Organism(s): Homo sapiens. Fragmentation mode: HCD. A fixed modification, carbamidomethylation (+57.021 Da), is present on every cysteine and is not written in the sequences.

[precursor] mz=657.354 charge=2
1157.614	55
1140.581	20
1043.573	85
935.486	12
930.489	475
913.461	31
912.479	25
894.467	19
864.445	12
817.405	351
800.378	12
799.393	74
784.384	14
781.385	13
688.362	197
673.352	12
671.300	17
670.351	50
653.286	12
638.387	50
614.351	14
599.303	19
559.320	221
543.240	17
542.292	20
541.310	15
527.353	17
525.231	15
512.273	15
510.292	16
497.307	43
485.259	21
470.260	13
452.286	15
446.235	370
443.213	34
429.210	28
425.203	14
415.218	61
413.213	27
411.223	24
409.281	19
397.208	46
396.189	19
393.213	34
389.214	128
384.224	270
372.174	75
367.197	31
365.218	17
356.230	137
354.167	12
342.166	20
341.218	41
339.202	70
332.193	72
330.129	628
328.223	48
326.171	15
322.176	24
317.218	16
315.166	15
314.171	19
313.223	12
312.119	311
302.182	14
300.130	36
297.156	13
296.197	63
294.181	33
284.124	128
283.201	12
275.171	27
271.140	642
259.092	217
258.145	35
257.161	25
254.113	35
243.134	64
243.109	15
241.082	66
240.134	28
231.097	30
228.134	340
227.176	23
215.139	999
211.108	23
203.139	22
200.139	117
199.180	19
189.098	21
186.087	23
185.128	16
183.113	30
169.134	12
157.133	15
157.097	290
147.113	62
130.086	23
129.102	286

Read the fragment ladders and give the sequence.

The precursor sits at m/z 657.354 with charge 2+, so the neutral mass is 1312.693 Da.

y ladder, read from the C-terminal end, beginning with water plus a proton (19.018):
y1 147.113: +128.095 = K
y2 275.171: +128.058 = Q
y3 332.193: +57.022 = G
y4 389.214: +57.021 = G
y5 446.235: +57.021 = G
y6 559.320: +113.085 = L/I
y7 688.362: +129.042 = E
y8 817.405: +129.043 = E
y9 930.489: +113.084 = L/I
y10 1043.573: +113.084 = L/I
y11 1157.614: +114.041 = N
Difference between MH+ and the last y ion: 156.09 = maybe R, or G + V; order not shown

The b ions, taken from the N-terminus, build up from a proton (1.007):
b ion 157.097: +156.090 = maybe R, or G + V; order not shown
b ion 271.140: +114.043 = N
b ion 384.224: +113.084 = L/I
b ion 497.307: +113.083 = L/I

The steps fix <gap 156.090>NLLEELGGGQK, where a mass stands for residues that they leave open. L = Leu or Ile.

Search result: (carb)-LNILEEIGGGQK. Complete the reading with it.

The gap of 156.090 is (carb)-L, calculated 156.090.
Whole peptide: calculated 1312.699 Da, measured 1312.693.

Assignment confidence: 0.99
Peak annotations: 215.139 (internal LE-CO), 271.140 (b2), 930.489 (y9), 446.235 (y5), 817.405 (y8), 228.134 (internal NI), 157.097 (b1), 129.102 (a1), 384.224 (b3), 559.320 (y6), 259.092 (internal EE), 688.362 (y7), 356.230 (a3), 389.214 (y4), 200.139 (internal NI-CO), 1043.573 (y10), 372.174 (internal LEE), 799.393 (y8-H2O), 332.193 (y3), 241.082 (internal EE-H2O), 243.134 (internal LE), 147.113 (y1), 1157.614 (y11), 670.351 (y7-H2O), 497.307 (b4), 341.218 (internal NIL), 300.130 (internal GGGQ), 254.113 (b2-NH3), 258.145 (y2-NH3), 913.461 (y9-NH3), 367.197 (b3-NH3), 231.097 (internal EE-CO), 429.210 (y5-NH3), 275.171 (y2), 257.161 (y2-H2O), 912.479 (y9-H2O), 227.176 (internal IL), 186.087 (internal GQ), 130.086 (y1-NH3), 485.259 (internal ILEE), 542.292 (y6-NH3), 1140.581 (y11-NH3), 199.180 (internal IL-CO), 315.166 (y3-NH3), 243.109 (internal GGQ), 470.260 (internal NILE), 354.167 (internal LEE-H2O), 800.378 (y8-NH3)